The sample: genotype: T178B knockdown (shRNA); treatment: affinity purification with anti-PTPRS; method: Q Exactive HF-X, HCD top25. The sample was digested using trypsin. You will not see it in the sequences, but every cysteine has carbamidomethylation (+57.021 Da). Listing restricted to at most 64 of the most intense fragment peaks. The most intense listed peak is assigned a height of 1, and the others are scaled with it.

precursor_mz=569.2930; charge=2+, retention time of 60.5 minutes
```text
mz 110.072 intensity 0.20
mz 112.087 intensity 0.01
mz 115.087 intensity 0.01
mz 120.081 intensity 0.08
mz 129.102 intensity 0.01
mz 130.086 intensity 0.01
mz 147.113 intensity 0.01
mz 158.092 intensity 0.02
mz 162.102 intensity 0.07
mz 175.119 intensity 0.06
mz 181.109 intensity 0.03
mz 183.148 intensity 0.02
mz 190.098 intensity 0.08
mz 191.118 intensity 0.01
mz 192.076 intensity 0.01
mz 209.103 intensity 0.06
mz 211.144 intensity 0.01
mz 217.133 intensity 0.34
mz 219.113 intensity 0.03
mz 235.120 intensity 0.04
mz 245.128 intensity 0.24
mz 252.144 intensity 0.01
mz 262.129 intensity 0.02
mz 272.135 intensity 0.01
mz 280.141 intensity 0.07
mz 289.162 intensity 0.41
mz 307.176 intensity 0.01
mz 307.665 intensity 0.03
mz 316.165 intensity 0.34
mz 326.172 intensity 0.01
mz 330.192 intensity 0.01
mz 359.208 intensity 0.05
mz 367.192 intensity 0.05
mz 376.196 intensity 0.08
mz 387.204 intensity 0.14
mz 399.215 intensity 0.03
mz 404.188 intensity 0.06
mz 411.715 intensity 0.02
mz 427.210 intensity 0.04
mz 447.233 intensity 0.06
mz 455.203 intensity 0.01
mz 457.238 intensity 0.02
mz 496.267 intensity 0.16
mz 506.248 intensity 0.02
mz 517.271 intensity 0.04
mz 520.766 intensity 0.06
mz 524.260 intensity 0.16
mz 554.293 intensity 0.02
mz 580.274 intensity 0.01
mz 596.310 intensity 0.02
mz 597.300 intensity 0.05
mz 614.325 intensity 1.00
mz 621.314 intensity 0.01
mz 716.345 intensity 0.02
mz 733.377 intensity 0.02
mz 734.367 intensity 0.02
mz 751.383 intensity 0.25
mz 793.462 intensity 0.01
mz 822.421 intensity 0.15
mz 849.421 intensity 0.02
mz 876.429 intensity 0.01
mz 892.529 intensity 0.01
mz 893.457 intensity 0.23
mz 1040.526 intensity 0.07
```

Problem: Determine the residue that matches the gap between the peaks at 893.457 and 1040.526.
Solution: Subtraction gives 147.069, which matches the residue mass of phenylalanine (F) (147.068).

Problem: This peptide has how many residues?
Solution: Number of residues: 11.

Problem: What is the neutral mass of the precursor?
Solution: 1136.571 Da, obtained as 2 × (m/z − 1.00728).

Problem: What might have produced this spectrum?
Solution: PFAAHPLDGGR - high

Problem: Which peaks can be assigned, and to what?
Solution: imm H 110.072 | imm R-NH3 112.087 | imm F 120.081 | y1-NH3 158.092 | y1 175.119 | AH-CO internal 181.109 | PL-CO internal 183.148 | FA-CO internal 191.118 | AH internal 209.103 | PL internal 211.144 | a2 217.133 | FA internal 219.113 | HP internal 235.120 | b2 245.128 | y3-NH3 272.135 | AAH internal 280.141 | y3 289.162 | y6++ 307.665 | b3 316.165 | PLD internal 326.172 | a4 359.208 | y7-H2O++ 367.192 | y7++ 376.196 | b4 387.204 | y4 404.188 | y8++ 411.715 | FAAH internal 427.210 | y9++ 447.233 | a5 496.267 | b5-H2O 506.248 | y5 517.271 | y10++ 520.766 | b5 524.260 | y6-H2O 596.310 | y6-NH3 597.300 | y6 614.325 | b6 621.314 | y7-H2O 733.377 | y7 751.383 | y8 822.421 | b8 849.421 | y9-NH3 876.429 | y9 893.457 | y10 1040.526

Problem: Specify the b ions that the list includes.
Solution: b2, b3, b4, b5, b6 and b8.

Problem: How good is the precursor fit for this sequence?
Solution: The mass error is -1.1 ppm, as the calculated m/z is 569.2936.

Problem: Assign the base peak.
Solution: That peak, m/z 614.325, is y6: the last 6 residues (PLDGGR), charge 1+.

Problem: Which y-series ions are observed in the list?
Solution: y1, y3, y4, y5, y6, y7, y8, y9 and y10.